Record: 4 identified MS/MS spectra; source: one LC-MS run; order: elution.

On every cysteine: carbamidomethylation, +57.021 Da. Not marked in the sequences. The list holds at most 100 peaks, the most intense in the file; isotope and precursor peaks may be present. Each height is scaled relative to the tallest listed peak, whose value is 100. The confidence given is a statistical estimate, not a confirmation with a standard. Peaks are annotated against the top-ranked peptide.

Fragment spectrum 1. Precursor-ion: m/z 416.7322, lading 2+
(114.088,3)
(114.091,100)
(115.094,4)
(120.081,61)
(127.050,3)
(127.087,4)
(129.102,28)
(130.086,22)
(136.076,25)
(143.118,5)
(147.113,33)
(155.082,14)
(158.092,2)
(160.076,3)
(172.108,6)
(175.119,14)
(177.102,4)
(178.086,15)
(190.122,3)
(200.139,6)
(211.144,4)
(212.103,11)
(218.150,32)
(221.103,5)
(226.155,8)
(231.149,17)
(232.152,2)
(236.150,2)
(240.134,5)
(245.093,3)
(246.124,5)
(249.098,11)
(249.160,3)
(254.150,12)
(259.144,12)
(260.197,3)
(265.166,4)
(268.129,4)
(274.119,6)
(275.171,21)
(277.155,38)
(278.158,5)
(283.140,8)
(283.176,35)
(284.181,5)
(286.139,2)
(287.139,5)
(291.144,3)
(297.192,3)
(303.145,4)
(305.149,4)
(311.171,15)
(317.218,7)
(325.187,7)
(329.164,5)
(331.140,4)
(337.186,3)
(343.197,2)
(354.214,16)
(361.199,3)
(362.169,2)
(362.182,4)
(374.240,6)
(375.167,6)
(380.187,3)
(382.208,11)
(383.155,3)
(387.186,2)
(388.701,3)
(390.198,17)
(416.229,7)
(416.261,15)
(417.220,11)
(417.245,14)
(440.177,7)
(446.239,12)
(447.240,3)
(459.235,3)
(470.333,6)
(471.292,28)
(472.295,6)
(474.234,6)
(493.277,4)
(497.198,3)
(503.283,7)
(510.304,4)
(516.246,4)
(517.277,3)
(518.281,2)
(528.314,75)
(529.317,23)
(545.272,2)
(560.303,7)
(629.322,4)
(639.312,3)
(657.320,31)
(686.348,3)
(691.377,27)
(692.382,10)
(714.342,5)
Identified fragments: 147.113 (y1 +K) | 218.150 (y2 +A) | 317.218 (y3 +V) | 374.240 (y4 +G) | 471.292 (y5 +P) | 236.150 (y5²⁺) | 528.314 (y6 +G) | 691.377 (y7 +Y) | 305.149 (b2 +[Acetyl]-VY) | 362.169 (b3 +G) | 516.246 (b5 +PG) | 686.348 (b7 +VA) | 129.102 (y1-H2O) | 130.086 (y1-NH3) | 200.139 (y2-H2O) | 287.139 (b2-H2O) | 114.091 (a1) | 277.155 (a2) | 127.087 (GP-CO internal) | 155.082 (GP internal) | 212.103 (GPG internal) | 254.150 (PGV internal) | 311.171 (GPGV internal) | 325.187 (PGVA internal) | 375.167 (YGPG internal) | 136.076 (imm Y) | 115.094 (a1+i) | 278.158 (a2+i) | 472.295 (y5+i) | 529.317 (y6+i) | 692.382 (y7+i)
Suggested sequence: [Acetyl]-VYGPGVAK (99%)
Matched intensity: 52%

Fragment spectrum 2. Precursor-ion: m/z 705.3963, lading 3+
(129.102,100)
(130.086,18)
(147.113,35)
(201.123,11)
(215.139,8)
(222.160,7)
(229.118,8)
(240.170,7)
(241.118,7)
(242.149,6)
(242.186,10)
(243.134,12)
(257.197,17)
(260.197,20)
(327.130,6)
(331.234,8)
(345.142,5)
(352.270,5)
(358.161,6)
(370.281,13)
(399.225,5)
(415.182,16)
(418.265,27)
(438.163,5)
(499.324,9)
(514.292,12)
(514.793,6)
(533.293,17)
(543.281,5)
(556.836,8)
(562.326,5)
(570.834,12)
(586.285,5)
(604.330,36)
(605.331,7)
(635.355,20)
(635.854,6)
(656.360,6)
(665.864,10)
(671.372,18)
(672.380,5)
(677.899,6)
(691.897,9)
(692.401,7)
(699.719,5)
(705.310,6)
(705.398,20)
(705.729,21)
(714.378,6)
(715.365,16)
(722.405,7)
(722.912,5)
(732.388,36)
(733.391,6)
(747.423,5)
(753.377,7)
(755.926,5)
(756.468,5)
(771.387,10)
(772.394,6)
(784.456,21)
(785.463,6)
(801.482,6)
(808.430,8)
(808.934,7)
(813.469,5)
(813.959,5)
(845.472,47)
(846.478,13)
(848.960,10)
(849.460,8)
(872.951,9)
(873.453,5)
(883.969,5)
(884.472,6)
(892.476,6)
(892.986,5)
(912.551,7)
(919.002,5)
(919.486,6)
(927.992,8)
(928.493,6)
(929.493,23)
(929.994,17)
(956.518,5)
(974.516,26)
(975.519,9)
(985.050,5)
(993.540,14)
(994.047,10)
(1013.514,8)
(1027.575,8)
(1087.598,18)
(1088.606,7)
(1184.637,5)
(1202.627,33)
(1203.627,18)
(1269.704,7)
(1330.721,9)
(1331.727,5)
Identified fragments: 147.113 (y1 +K) | 260.197 (y2 +I) | 331.234 (y3 +A) | 418.265 (y4 +S) | 533.293 (y5 +D) | 604.330 (y6 +A) | 732.388 (y7 +Q) | 845.472 (y8 +L) | 974.516 (y9 +E) | 1087.598 (y10 +L) | 1202.627 (y11 +D) | 1330.721 (y12 +K) | 665.864 (y12²⁺) | 722.405 (y13²⁺ +L) | 808.430 (y15²⁺ +GD) | 872.951 (y16²⁺ +E) | 929.493 (y17²⁺ +L) | 993.540 (y18²⁺ +K) | 257.197 (b2 +KK) | 129.102 (b2²⁺) | 370.281 (b3 +L) | 499.324 (b4 +E) | 671.372 (b6 +GD) | 784.456 (b7 +L) | 912.551 (b8 +K) | 1027.575 (b9 +D) | 514.292 (b9²⁺) | 570.834 (b10²⁺ +L) | 1269.704 (b11 +E) | 635.355 (b11²⁺) | 691.897 (b12²⁺ +L) | 755.926 (b13²⁺ +Q) | 848.960 (b15²⁺ +AD) | 892.476 (b16²⁺ +S) | 927.992 (b17²⁺ +A) | 130.086 (y1-NH3) | 242.186 (y2-H2O) | 201.123 (y4-NH3²⁺) | 714.378 (y7-H2O) | 715.365 (y7-NH3) | 240.170 (b2-NH3) | 352.270 (b3-H2O) | 562.326 (b10-NH3²⁺) | 883.969 (b16-NH3²⁺) | 919.486 (b17-NH3²⁺) | 699.719 (parent-NH3³⁺) | 705.398 (parent³⁺) | 215.139 (LE-CO internal) | 229.118 (DL internal) | 242.149 (LQ internal) | 243.134 (LE internal) | 345.142 (ADSA internal) | 358.161 (DLE internal) | 415.182 (LEGD internal) | 514.793 (b9²⁺+i) | 605.331 (y6+i) | 635.854 (b11²⁺+i) | 672.380 (b6+i) | 692.401 (b12²⁺+i) | 705.729 (parent³⁺+i) | 722.912 (y13²⁺+i) | 733.391 (y7+i) | 785.463 (b7+i) | 808.934 (y15²⁺+i) | 846.478 (y8+i) | 849.460 (b15²⁺+i) | 873.453 (y16²⁺+i) | 884.472 (b16-NH3²⁺+i) | 892.986 (b16²⁺+i) | 928.493 (b17²⁺+i) | 929.994 (y17²⁺+i) | 975.519 (y9+i) | 994.047 (y18²⁺+i) | 1088.606 (y10+i) | 1203.627 (y11+i) | 1331.727 (y12+i)
Suggested sequence: KKLEGDLKDLELQADSAIK (99%)
Matched intensity: 88%

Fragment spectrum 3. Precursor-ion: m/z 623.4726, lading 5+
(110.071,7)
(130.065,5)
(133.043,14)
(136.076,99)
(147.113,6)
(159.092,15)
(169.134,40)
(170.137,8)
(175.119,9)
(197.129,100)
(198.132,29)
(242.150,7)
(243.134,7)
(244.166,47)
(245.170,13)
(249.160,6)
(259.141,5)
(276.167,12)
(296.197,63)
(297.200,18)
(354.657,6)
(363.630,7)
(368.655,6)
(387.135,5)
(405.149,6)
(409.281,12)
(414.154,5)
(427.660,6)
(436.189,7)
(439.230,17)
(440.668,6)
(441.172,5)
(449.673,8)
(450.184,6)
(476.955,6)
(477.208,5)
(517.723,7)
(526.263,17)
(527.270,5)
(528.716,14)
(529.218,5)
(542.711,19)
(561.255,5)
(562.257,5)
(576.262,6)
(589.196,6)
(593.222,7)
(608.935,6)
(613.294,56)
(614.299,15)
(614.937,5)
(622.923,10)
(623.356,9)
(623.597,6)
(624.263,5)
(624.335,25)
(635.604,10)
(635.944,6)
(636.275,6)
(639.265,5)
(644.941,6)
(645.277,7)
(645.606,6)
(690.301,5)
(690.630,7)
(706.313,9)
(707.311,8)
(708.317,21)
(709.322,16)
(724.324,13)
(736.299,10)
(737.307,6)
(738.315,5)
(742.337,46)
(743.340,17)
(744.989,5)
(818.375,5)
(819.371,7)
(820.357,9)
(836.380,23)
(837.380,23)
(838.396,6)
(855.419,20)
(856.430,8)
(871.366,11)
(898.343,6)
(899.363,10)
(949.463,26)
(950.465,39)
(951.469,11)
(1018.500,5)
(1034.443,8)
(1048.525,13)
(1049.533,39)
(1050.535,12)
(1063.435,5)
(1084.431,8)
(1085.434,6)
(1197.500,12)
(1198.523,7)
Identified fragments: 175.119 (y1 +R) | 276.167 (y2 +T) | 439.230 (y3 +Y) | 526.263 (y4 +S) | 613.294 (y5 +S) | 742.337 (y6 +E) | 855.419 (y7 +I) | 1018.500 (y8 +Y) | 387.135 (b3 +CPE) | 589.196 (b5 +SD) | 363.630 (b6²⁺ +H) | 414.154 (b7²⁺ +T) | 898.343 (b8 +A) | 449.673 (b8²⁺) | 1084.431 (b9 +W) | 542.711 (b9²⁺) | 1197.500 (b10 +I) | 644.941 (b16³⁺) | 259.141 (y2-NH3) | 724.324 (y6-H2O) | 838.396 (y7-NH3) | 405.149 (b7-H2O²⁺) | 440.668 (b8-H2O²⁺) | 133.043 (a1) | 441.172 (SDHT internal) | 736.299 (PFHGHC internal) | 110.071 (imm H) | 136.076 (imm Y) | 159.092 (imm W) | 527.270 (y4+i) | 614.299 (y5+i) | 645.277 (b16³⁺+i) | 645.606 (b16³⁺+2i) | 737.307 (PFHGHC internal+i) | 738.315 (PFHGHC internal+2i) | 743.340 (y6+i) | 856.430 (y7+i) | 1085.434 (b9+i)
Suggested sequence: CPESDHTAWIPFHGHCYYIESSYTR (99%)
Matched intensity: 38%

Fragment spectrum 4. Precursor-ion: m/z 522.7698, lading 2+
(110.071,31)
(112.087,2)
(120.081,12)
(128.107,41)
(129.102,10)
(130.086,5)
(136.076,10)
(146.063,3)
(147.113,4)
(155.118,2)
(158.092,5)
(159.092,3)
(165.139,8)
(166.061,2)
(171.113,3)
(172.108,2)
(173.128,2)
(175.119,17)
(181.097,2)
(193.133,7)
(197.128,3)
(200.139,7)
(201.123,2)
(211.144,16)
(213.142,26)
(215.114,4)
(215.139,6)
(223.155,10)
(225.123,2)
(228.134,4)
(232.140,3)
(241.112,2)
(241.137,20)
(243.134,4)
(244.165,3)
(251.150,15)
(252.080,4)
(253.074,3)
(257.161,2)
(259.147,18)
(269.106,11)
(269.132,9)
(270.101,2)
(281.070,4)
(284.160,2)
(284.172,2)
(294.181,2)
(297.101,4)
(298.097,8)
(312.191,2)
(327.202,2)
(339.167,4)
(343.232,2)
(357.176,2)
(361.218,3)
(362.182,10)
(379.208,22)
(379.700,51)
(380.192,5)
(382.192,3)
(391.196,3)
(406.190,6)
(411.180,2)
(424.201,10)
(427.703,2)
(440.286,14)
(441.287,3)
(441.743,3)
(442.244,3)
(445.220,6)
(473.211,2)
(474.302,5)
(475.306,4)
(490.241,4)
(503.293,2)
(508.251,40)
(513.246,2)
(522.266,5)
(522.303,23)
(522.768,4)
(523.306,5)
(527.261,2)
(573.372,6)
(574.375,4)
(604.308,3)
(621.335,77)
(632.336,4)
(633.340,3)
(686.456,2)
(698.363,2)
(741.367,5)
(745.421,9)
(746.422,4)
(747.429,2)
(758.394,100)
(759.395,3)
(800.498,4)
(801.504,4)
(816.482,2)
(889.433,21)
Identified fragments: 175.119 (y1 +R) | 232.140 (y2 +G) | 379.208 (y3 +F) | 508.251 (y4 +E) | 621.335 (y5 +L) | 758.394 (y6 +H) | 379.700 (y6²⁺) | 889.433 (y7 +M) | 445.220 (y7²⁺) | 424.201 (b3 +[Acetyl]-LMH) | 158.092 (y1-NH3) | 215.114 (y2-NH3) | 362.182 (y3-NH3) | 490.241 (y4-H2O) | 604.308 (y5-NH3) | 741.367 (y6-NH3) | 269.132 (b2-H2O) | 406.190 (b3-H2O) | 128.107 (a1) | 259.147 (a2) | 522.768 (parent²⁺) | 215.139 (LE-CO internal) | 223.155 (HL-CO internal) | 225.123 (LE-H2O internal) | 241.112 (MH-CO internal) | 243.134 (LE internal) | 251.150 (HL internal) | 269.106 (MH internal) | 380.192 (HLE internal) | 382.192 (MHL internal) | 527.261 (HLEF internal) | 110.071 (imm H) | 112.087 (imm R-NH3) | 120.081 (imm F) | 759.395 (y6+i)
Suggested sequence: [Acetyl]-LMHLEFGR (99%)
Matched intensity: 64%

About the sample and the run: The sample was taken from Homo sapiens. The sample: clinical group: histologically normal; time: adult; material: rectum; extract: SDS-PAGE gel protein fractionation; method: gel fractionation, LTQ Orbitrap Elite; fraction: 08. Enzyme: trypsin. Fragmentation by HCD.